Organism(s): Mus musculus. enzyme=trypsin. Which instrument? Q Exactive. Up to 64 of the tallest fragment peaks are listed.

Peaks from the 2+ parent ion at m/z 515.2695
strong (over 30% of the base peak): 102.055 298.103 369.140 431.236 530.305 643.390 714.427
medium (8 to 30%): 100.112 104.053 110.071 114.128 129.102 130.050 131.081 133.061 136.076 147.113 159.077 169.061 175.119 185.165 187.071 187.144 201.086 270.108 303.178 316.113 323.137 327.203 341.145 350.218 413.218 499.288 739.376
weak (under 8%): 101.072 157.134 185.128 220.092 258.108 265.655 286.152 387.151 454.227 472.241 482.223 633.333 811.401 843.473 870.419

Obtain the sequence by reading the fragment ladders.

Given a precursor m/z of 515.2695 and a charge of 2+, the neutral mass equals 1028.524 Da.

Series: y; read from: C-terminus; start: water plus a proton (19.018):
y1 175.119: +156.101 = R
y2 303.178: +128.059 = Q
y3 431.236: +128.058 = Q
y4 530.305: +99.069 = V
y5 643.390: +113.085 = L/I
y6 714.427: +71.037 = A
y7 843.473: +129.046 = E
Delta mass, final y ion to intact peptide (MH+): 186.06 = a mass that would fit A + D, or E + G

b ladder, read from the N-terminal end, beginning with a proton (1.007):
b(n) 187.071: +186.064 = a mass that would fit W, or A + D, or E + G
b(n) 316.113: +129.042 = E
b(n) 387.151: +71.038 = A

Result: <gap 186.064>EALVQQR, incomplete where a mass is shown. L = Leu or Ile.

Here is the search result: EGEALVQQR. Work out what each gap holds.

EG accounts for the 186.064 gap (calc. 186.064).
Calculated mass 1028.525 Da; observed 1028.524 Da.

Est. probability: 99%
Ions assigned:
530.305 y4
431.236 y3
643.390 y5
369.140 b4-H2O
714.427 y6
298.103 b3-H2O
102.055 a1
169.061 b2-H2O
175.119 y1
187.071 b2
316.113 b3
201.086 internal EA
159.077 a2
303.178 y2
387.151 b4
482.223 b5-H2O
843.473 y7
258.108 internal GEA
157.134 internal AL-CO
185.128 internal AL
101.072 imm. Q
265.655 y4^2
286.152 y2-NH3